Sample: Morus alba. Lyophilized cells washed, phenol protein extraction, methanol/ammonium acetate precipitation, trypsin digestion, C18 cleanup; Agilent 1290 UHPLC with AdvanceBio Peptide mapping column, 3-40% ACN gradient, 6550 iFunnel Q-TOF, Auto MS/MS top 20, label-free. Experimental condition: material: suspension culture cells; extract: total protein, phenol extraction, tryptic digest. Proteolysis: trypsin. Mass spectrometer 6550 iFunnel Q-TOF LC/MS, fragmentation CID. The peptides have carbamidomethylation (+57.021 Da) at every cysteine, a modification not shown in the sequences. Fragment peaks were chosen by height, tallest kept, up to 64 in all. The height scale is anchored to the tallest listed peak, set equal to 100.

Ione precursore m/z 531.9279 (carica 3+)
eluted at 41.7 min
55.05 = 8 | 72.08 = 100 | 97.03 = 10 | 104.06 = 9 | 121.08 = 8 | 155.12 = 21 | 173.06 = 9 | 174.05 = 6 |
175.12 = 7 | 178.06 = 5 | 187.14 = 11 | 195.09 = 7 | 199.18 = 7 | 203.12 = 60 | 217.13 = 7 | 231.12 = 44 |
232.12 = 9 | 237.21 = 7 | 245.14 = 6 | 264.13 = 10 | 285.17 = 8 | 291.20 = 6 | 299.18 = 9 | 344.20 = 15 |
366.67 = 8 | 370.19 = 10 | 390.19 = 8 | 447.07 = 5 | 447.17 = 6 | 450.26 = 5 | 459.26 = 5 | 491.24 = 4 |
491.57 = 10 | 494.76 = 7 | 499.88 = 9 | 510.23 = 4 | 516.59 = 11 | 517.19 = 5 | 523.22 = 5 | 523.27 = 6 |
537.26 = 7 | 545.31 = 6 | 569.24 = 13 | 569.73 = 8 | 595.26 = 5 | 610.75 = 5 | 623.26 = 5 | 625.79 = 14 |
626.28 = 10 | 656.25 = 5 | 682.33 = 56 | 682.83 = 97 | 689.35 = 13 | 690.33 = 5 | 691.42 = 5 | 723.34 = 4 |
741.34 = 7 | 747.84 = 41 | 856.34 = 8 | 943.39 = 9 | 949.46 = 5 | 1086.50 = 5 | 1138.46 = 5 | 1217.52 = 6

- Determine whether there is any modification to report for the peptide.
  Modifications to report: none.

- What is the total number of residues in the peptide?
  Number of residues: 14.

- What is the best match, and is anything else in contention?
  VMLLGHSDSYTQDK (confident, 99%)

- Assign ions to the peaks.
  y3 390.19
y4 491.24
y6 741.34
y8 943.39
y10++ 569.24
y11++ 625.79
y12++ 682.33
y13++ 747.84
b2 231.12
b3 344.20
y6-H2O 723.34
a2 203.12
int GH 195.09
imm. V 72.08

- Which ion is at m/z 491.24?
  The signal at m/z 491.24 corresponds to y4, namely the last 4 residues (TQDK), charge 1+.

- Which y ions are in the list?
  y3, y4, y6, y8, y10, y11, y12 and y13.